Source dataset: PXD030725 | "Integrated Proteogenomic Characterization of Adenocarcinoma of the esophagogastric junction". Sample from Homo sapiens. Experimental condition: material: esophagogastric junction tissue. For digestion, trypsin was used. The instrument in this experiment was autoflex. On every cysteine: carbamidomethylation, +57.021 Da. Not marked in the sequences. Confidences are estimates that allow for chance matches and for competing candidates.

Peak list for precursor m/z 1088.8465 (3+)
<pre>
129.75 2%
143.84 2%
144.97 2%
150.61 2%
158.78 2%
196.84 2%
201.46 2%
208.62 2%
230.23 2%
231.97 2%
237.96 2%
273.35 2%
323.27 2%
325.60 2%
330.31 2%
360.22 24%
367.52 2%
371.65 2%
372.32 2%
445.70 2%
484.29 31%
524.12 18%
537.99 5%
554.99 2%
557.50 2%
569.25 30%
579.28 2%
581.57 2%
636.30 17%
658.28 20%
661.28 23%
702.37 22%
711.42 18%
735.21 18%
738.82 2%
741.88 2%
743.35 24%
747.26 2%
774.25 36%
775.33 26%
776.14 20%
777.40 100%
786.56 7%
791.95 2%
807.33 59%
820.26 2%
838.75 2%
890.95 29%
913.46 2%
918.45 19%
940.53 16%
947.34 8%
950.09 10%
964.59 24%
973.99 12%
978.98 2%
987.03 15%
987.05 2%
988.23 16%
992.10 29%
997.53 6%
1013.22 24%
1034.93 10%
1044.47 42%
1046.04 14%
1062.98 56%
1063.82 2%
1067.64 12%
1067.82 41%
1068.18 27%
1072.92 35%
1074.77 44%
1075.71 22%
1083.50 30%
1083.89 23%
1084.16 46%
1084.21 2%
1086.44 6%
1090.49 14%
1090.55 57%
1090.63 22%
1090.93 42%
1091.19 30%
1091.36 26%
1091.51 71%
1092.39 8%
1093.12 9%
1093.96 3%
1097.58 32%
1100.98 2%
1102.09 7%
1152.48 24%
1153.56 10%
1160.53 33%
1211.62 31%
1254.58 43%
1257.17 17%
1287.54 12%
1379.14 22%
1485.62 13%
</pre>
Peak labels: y4 (484.29), y6 +NI (711.42), y8 +QT (940.53), y9 +G (997.53), y16++ (890.95), b12++ (661.28), b14++ +YE (807.33)
Proposed sequence: M(+15.99)GEDM(+15.99)HTIGFGIYEVPEELSGQTNIHLSK
Estimated probability: 90%
PTMs: oxidation on M1 and oxidation on M5; Formula: C141H218N36O49S2; Precursor error: +1.9 ppm; Cleavages seen: 7 of 28; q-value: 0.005; Measured neutral mass: 3263.518 Da; Order taken from the database: M1-I12, V15-S20, Q22-T23, N24-I25, H26-K29